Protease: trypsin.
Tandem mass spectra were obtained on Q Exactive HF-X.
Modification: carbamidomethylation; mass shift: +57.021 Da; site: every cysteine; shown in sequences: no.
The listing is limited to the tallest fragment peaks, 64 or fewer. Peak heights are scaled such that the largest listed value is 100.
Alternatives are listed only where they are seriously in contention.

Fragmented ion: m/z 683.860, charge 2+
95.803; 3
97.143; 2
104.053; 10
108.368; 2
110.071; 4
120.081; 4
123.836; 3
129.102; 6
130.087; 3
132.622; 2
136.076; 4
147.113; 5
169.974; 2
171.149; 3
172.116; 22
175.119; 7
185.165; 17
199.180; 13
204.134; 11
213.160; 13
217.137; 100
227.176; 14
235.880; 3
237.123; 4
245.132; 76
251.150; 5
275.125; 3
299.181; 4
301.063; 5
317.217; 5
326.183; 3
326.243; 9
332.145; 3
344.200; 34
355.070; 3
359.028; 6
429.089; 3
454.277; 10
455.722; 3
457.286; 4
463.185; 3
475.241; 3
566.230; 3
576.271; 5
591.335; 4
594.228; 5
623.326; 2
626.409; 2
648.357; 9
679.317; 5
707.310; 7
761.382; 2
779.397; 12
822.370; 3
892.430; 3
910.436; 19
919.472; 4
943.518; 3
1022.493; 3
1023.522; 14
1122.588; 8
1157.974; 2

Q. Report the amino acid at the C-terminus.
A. Residue: lysine (K).

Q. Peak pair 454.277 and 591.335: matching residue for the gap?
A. gap=137.058; residue=histidine (H); residue mass=137.059

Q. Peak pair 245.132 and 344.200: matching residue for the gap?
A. The gap equals 99.068 and corresponds to valine (V), which has a residue mass of 99.068.

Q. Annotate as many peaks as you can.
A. 147.113 = y1+; 204.134 = y2+; 317.217 = y3+; 454.277 = y4+; 591.335 = y5+; 648.357 = y6+; 779.397 = y7+; 910.436 = y8+; 455.722 = y8++; 1023.522 = y9+; 1122.588 = y10+; 245.132 = b2+; 344.200 = b3+; 457.286 = b4+; 129.102 = y1-H2O+; 130.087 = y1-NH3+; 217.137 = a2+; 185.165 = IV-CO internal; 213.160 = IV internal; 251.150 = HL internal; 275.125 = HH internal; 326.243 = IVI internal; 332.145 = GHH internal; 463.185 = MGHH internal; 475.241 = VIMM internal; 104.053 = imm. M; 110.071 = imm. H

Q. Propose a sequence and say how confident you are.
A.
1. MIVIMMGHHLGK [99%]

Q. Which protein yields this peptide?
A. Globin a1 (Hbb-b1, Q62669), residues 110 to 121 (shared; other genes: 3).